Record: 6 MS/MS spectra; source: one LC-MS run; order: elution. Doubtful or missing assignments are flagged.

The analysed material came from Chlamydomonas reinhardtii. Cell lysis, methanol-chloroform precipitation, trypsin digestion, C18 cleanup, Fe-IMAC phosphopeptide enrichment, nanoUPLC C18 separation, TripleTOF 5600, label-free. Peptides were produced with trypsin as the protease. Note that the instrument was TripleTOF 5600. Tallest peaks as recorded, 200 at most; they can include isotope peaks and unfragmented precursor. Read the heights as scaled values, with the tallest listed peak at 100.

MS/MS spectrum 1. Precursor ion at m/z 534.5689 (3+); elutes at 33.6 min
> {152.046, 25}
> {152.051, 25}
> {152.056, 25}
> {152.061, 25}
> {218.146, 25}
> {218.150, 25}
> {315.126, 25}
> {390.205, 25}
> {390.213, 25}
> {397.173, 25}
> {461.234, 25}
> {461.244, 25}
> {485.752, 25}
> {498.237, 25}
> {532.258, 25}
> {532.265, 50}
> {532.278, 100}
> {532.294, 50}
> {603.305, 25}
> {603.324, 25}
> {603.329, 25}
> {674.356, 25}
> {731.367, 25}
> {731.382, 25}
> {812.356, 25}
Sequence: ATGGAGTS(+79.97)TSGAAAAGDAK (0.25); or ATGGAGTST(+79.97)SGAAAAGDAK (0.20); or ATGGAGTSTS(+79.97)GAAAAGDAK (0.15); or AT(+79.97)GGAGTSTSGAAAAGDAK (0.15)
The peaks do not settle the modification site.
Peak annotations (top candidate):
ion	m/z
y2	218.150
y4	390.205
y5	461.234
b7-18	498.237
y6	532.278
y7	603.305
y8	674.356
y9	731.367

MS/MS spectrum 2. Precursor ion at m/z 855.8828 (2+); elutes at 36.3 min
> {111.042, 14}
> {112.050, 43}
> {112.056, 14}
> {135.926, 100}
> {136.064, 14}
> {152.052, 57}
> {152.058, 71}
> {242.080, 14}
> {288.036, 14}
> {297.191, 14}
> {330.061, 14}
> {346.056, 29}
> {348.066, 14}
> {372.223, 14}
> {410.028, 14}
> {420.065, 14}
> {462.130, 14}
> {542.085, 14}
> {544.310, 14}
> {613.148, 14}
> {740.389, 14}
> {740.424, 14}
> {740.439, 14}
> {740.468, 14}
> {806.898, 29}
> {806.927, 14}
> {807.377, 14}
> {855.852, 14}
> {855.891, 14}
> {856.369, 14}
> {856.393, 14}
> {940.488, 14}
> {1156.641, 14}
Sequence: S(+79.97)KGSDSEAEPVATGPAK (0.40); or SKGS(+79.97)DSEAEPVATGPAK (0.10); or SKGSDS(+79.97)EAEPVATGPAK (0.10)
The peaks do not settle the modification site.
Peak annotations (top candidate):
ion	m/z
y3-18	297.191
y4	372.223
y6	544.310
y8	740.424
p-98^2	806.898

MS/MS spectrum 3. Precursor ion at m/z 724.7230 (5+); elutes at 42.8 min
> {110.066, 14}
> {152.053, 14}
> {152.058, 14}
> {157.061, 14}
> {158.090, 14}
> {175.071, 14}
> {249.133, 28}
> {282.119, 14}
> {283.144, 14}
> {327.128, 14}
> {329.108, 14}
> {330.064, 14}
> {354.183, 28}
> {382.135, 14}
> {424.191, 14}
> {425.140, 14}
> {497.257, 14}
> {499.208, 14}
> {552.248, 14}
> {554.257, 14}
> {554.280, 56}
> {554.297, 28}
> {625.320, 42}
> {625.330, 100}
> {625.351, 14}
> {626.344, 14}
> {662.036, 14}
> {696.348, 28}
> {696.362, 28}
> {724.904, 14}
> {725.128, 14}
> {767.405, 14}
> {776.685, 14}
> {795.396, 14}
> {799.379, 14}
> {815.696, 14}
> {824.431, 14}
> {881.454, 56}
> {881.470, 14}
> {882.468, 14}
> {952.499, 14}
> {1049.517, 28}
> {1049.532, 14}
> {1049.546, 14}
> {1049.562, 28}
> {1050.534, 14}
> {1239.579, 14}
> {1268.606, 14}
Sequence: SDGS(+79.97)AVAAGHSPSDVHNSGGSGHGGSAFPAGGAAAGHNAR (0.15); or SDGSAVAAGHS(+79.97)PSDVHNSGGSGHGGSAFPAGGAAAGHNAR (0.15); or S(+79.97)DGSAVAAGHSPSDVHNSGGSGHGGSAFPAGGAAAGHNAR (0.15)
The peaks do not settle the modification site.
Peak annotations (top candidate):
ion	m/z
y1-17	158.090
a2	175.071
y4^2	249.133
GHS internal	282.119
b4-98	329.108
y4	497.257
b6-98	499.208
y5	554.280
y6	625.320
y7	696.348
y8	767.405
y12	1049.517

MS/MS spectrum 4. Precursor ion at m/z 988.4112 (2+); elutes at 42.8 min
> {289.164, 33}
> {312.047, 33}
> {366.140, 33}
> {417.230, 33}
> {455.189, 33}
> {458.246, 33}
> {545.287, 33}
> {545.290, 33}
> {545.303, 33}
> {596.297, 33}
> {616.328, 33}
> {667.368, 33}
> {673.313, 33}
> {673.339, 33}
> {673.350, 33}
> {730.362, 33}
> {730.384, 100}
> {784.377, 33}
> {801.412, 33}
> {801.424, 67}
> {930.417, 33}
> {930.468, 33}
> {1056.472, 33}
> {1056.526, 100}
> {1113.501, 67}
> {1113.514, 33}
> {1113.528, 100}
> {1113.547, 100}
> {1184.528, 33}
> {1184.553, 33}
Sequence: VLAGGS(+79.97)EAGGS(+79.97)EAGGAGAGAGGR (0.90)
Modifications: phosphorylation on S6 and phosphorylation on S11; Species: Chlamydomonas reinhardtii
Peak annotations:
ion	m/z
y3	289.164
y5	417.230
y7	545.287
b7-98	596.297
y8	616.328
y9	673.339
y10	730.362
y11-17	784.377
y11	801.412
y14-98	1056.472
y15-98	1113.501
y16-98	1184.528

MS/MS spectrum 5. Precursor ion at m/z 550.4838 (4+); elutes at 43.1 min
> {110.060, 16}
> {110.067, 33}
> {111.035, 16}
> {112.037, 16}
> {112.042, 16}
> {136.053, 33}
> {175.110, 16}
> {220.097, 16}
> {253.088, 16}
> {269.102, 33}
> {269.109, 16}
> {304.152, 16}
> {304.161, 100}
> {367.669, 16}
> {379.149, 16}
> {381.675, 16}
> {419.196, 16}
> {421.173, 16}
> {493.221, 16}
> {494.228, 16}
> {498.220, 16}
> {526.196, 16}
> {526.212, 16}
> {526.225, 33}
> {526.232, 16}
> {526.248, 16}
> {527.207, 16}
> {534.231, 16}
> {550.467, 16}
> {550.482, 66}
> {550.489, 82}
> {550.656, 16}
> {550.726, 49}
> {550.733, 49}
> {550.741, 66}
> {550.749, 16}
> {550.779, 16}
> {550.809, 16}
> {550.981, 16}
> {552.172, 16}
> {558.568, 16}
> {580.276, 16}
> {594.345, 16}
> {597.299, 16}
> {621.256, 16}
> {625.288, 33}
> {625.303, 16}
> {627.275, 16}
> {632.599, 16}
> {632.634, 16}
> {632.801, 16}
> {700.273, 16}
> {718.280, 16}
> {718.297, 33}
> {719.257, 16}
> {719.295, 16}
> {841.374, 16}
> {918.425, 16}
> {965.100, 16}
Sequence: HMQEVHGVS(+79.97)IQHDSDDER (0.85); or HMQEVHGVSIQHDS(+79.97)DDER (0.10)
The peaks do not settle the modification site.
Modifications: phosphorylation on S9; Species: Chlamydomonas reinhardtii
Peak annotations (top candidate):
ion	m/z
b2	269.109
y2	304.161
b3-18	379.149
b6^2	381.675
y3	419.196
b9-98^2	494.228
a4	498.220
b4	526.212
p^4	550.482
y14^3	558.568
y5	621.256
b5	625.288
b16^3	632.599
y6-18	718.280
y6-17	719.257
b8	918.425

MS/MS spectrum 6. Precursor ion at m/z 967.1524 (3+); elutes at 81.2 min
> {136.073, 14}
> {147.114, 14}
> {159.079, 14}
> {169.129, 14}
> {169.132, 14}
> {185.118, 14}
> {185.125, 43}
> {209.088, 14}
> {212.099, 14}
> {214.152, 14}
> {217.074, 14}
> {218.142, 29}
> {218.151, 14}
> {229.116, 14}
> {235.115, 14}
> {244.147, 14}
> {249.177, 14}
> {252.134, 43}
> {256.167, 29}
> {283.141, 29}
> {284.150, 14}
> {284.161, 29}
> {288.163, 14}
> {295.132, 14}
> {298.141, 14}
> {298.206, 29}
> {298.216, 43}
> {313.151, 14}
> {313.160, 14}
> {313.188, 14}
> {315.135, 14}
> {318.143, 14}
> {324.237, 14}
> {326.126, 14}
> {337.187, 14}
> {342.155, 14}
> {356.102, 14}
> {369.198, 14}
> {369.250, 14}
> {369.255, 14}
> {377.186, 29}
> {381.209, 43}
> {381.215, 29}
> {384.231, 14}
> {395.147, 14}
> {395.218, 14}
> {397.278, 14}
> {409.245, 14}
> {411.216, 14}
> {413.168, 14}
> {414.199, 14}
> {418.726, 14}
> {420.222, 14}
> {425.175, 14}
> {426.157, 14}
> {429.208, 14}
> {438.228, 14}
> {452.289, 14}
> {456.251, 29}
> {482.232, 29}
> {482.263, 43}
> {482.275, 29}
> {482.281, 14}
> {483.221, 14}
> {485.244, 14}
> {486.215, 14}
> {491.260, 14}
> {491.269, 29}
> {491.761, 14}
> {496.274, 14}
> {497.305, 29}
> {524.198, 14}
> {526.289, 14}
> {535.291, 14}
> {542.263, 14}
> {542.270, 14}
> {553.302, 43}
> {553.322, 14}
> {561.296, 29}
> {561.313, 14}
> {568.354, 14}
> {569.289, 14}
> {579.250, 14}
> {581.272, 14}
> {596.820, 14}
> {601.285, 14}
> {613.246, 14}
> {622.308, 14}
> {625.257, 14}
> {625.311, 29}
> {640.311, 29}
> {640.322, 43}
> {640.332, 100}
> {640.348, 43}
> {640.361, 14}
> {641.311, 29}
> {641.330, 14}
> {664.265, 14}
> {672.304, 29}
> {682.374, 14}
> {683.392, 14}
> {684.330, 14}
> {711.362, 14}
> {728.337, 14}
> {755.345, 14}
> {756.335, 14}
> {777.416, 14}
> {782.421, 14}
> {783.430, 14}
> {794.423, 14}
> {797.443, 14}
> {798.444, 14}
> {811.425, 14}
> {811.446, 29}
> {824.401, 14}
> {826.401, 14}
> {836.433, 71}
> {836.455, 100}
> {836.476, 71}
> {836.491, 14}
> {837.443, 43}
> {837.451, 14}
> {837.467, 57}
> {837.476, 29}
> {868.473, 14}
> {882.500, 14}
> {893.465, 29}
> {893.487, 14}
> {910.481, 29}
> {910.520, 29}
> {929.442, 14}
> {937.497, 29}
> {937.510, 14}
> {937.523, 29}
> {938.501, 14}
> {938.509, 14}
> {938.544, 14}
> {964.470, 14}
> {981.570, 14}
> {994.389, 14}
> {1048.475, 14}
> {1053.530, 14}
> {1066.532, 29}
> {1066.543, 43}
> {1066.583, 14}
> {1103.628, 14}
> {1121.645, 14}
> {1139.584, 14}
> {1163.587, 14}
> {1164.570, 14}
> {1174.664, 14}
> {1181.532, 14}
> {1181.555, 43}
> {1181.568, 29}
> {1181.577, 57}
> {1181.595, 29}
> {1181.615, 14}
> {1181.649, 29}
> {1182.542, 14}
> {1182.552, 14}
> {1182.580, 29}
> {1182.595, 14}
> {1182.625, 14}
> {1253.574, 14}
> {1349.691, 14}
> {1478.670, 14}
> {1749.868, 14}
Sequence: LALAQANEVAASALES(+79.97)VDETPVSATYAK (0.70); or LALAQANEVAAS(+79.97)ALESVDETPVSATYAK (0.30)
The peaks do not settle the modification site.
Species: Chlamydomonas reinhardtii
Peak annotations (top candidate):
ion	m/z
immonium Y	136.073
y1	147.114
b2	185.125
y2	218.151
ALA internal	256.167
PVS internal	284.161
b3	298.216
LAQ internal	313.188
b4	369.250
y3	381.215
ANEV internal	414.199
y8^2	418.726
y4	482.263
b5	497.305
y5-18	535.291
y5	553.302
b6	568.354
y6	640.332
b8	811.446
y8	836.455
b9-17	893.465
b9	910.520
y27^3	929.442
y9	937.497
y9 iso1	938.501
y10	1066.543
y11	1181.568
y17-98	1749.868